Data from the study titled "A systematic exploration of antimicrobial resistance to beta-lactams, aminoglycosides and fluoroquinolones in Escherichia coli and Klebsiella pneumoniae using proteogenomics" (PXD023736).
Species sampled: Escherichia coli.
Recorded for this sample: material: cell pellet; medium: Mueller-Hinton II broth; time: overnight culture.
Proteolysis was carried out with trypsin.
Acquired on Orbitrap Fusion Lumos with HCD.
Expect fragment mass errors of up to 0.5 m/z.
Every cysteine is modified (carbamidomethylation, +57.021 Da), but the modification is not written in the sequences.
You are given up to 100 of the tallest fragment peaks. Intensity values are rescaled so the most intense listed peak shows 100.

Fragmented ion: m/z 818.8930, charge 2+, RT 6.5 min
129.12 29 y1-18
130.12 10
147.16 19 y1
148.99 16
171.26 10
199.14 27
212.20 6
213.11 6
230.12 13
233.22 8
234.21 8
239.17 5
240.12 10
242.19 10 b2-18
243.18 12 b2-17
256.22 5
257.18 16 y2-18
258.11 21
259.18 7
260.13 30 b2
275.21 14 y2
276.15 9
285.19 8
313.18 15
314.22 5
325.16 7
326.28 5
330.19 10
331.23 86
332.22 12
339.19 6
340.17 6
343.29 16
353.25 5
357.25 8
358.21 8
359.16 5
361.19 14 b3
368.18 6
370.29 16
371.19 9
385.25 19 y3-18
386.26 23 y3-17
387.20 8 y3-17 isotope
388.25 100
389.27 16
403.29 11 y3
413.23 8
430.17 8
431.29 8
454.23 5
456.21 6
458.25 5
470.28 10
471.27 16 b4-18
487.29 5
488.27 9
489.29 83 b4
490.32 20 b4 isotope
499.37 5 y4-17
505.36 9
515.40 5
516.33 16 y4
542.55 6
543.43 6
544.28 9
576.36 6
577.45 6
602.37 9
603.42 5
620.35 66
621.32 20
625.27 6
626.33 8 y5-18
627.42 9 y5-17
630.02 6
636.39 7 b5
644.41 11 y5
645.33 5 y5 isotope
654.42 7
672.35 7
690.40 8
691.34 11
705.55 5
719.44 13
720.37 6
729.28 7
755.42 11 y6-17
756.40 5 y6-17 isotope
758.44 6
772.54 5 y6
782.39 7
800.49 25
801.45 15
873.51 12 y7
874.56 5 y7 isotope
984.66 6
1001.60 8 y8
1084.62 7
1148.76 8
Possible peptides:
* MQTQM(+15.99)QTQQIQQK, probability 0.99
PTMs: oxidation on M5
Chemical formula: C65H113N21O24S2
Calculated mass: 1635.7709 Da
Mass error: +0.3 ppm
Cleavages seen: 11 of 12
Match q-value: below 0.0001
Precursor neutral mass: 1635.771 Da